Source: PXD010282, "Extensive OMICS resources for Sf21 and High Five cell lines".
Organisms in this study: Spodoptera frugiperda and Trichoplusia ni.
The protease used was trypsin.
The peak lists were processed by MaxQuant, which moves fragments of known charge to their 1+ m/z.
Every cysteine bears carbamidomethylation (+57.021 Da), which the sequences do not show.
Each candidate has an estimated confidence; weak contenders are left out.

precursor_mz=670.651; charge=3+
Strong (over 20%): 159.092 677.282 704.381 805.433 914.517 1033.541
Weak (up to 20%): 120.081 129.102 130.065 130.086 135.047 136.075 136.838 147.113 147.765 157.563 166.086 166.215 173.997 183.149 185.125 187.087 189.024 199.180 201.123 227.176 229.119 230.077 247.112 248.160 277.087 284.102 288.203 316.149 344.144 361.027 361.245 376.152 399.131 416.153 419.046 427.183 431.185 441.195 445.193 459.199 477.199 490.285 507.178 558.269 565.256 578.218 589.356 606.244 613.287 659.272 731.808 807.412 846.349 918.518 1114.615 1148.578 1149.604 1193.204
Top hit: VM[+15.9949]ETEAWNDLTDVELTK
ID confidence: almost certain, 99%
PTMs: oxidation on M2
Calculated mass: 2008.9299 Da
Bonds covered: 14 of 16
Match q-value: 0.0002
Assigned peaks: 805.433 y(7); 704.381 y(6); 159.092 Imm-W; 677.282 b(6); 1033.541 y(9); 589.356 y(5); 248.160 y(2); 918.518 y(8); 361.245 y(3); 490.285 y(4); 230.077 int. ND; 445.193 int. DLTD; 659.272 b(6)-H2O; 247.112 b(2); 229.119 int. DL; 613.287 b(6)-CH4SO; 477.199 b(4); 606.244 b(5); 147.113 y(1); 277.087 int. M[+15.9949]E; 376.152 b(3); 201.123 int. DL-CO; 507.178 int. M[+15.9949]ETE; 130.086 y(1)-NH3; 129.102 y(1)-H2O; 344.144 int. DVE; 316.149 int. TDV